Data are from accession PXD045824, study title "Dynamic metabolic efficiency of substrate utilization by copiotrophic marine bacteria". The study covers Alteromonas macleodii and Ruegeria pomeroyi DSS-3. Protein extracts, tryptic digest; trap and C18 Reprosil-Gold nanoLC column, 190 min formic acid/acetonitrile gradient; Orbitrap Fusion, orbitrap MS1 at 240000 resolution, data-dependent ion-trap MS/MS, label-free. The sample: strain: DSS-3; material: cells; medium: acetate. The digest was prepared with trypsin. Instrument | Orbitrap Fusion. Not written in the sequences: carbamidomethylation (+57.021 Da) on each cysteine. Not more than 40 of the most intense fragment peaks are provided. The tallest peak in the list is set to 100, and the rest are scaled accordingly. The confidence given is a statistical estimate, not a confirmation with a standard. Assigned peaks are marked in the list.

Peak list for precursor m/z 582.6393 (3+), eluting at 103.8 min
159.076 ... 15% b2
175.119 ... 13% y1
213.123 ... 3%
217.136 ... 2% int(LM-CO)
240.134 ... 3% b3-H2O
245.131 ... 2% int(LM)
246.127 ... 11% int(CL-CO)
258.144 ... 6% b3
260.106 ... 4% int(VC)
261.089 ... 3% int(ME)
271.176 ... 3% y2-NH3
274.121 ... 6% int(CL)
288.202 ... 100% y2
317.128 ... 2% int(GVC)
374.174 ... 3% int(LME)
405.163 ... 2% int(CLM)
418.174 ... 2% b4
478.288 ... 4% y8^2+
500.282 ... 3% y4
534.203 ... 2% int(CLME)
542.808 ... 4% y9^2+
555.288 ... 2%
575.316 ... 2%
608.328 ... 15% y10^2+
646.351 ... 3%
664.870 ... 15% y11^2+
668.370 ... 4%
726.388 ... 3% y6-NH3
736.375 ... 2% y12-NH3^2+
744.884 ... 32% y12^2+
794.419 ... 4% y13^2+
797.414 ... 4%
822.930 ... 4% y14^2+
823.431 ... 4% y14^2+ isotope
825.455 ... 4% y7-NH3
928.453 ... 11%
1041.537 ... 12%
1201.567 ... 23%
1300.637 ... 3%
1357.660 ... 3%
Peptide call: TGVCLMEIVSRPDIR (secure, 99%)
Elemental formula: C73H128N22O23S2
Error: -0.2 ppm
Bond coverage: 10 of 14
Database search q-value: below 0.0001
Measured neutral mass: 1744.896 Da
Order not fixed by the main ion series: I8-R11, P12-D13